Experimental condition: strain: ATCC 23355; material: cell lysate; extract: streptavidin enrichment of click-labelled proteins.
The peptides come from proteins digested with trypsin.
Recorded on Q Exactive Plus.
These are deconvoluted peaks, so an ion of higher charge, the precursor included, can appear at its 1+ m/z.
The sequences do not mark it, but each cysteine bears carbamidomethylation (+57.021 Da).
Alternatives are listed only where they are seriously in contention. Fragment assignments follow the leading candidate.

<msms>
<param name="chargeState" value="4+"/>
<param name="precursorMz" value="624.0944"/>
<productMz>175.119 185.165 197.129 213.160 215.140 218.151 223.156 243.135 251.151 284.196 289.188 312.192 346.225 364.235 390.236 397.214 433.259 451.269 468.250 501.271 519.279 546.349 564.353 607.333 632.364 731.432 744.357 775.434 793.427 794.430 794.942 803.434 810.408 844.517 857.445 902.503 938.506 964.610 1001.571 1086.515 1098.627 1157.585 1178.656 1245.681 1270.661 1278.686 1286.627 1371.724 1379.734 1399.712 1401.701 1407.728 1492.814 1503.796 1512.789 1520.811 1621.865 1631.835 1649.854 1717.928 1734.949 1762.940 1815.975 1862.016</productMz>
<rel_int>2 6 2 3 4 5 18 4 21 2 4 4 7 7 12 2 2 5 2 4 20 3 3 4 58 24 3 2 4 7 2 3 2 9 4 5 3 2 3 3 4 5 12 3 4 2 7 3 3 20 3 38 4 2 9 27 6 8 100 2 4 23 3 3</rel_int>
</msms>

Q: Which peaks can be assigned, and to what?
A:
m/z 218.151: y2+
m/z 289.188: y3+
m/z 390.236: y4+
m/z 519.279: y5+
m/z 632.364: y6+
m/z 731.432: y7+
m/z 844.517: y8+
m/z 794.430: y14++
m/z 1815.975: y16+
m/z 1178.656: y21++
m/z 251.151: b2+
m/z 364.235: b3+
m/z 451.269: b4+
m/z 564.353: b5+
m/z 793.427: b7+
m/z 397.214: b7++
m/z 1278.686: b11+
m/z 1407.728: b12+
m/z 1520.811: b13+
m/z 1649.854: b14+
m/z 1762.940: b15+
m/z 1862.016: b16+
m/z 501.271: y5-H2O+
m/z 346.225: b3-H2O+
m/z 433.259: b4-H2O+
m/z 1503.796: b13-NH3+
m/z 1631.835: b14-H2O+
m/z 223.156: a2+
m/z 1379.734: a12+
m/z 1492.814: a13+
m/z 1621.865: a14+
m/z 1734.949: a15+
m/z 185.165: int LV-CO
m/z 213.160: int LV
m/z 215.140: int EL-CO
m/z 243.135: int EL

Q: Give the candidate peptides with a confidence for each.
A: HIISINDLSREELELVLETAAK (0.99)

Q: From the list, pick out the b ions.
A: b2, b3, b4, b5, b7, b11, b12, b13, b14, b15 and b16.

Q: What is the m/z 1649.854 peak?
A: mz=1649.854; ion=b14+; description=the first 14 residues (HIISINDLSREELE), charge 1+